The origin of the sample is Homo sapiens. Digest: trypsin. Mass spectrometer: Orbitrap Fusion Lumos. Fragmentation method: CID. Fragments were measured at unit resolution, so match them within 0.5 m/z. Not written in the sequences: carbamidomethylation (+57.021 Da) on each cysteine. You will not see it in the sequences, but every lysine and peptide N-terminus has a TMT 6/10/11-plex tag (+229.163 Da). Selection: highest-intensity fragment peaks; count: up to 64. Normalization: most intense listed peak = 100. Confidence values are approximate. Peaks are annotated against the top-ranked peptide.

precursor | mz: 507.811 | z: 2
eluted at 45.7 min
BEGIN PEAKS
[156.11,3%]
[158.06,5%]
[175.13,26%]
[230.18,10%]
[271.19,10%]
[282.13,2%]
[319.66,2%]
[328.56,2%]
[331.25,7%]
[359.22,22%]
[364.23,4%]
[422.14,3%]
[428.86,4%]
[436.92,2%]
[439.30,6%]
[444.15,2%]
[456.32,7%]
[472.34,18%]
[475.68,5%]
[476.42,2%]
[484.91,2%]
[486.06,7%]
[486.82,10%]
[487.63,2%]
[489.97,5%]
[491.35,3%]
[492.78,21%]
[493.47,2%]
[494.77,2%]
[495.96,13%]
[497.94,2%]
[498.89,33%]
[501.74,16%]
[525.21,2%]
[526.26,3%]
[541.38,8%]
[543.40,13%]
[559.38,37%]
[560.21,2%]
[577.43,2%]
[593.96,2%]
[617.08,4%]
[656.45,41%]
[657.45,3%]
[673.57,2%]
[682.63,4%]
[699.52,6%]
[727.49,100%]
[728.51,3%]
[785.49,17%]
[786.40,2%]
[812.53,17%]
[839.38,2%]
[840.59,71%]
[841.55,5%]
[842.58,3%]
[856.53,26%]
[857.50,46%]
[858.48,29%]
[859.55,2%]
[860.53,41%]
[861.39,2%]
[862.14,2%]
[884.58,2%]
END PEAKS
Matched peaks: 175.13 = y1 +R; 456.32 = y4 +PAL; 543.40 = y5 +S; 656.45 = y6 +L; 472.34 = b2 +EL; 559.38 = b3 +S; 727.49 = b5 +PA; 840.59 = b6 +L; 158.06 = y1-NH3; 271.19 = y2-NH3; 439.30 = y4-NH3; 526.26 = y5-NH3; 541.38 = b3-H2O; 331.25 = a1; 812.53 = a6; 359.22 = b1 or y3; 498.89 = parent-H2O++; 560.21 = b3 isotope; 657.45 = y6 isotope; 728.51 = b5 isotope; 841.55 = b6 isotope
Suggested sequence: ELSPALR
How sure: 99%
Runners-up: none close
Modified residues: only the fixed ones
Monoisotopic mass: 1013.6072 Da
Intensity explained: 58%
Bond coverage: 5 of 6
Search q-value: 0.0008
Protein: Midasin (MDN1, Q9NU22)
Residues: 1531-1537
Organism: Homo sapiens
Precursor neutral mass: 1013.607 Da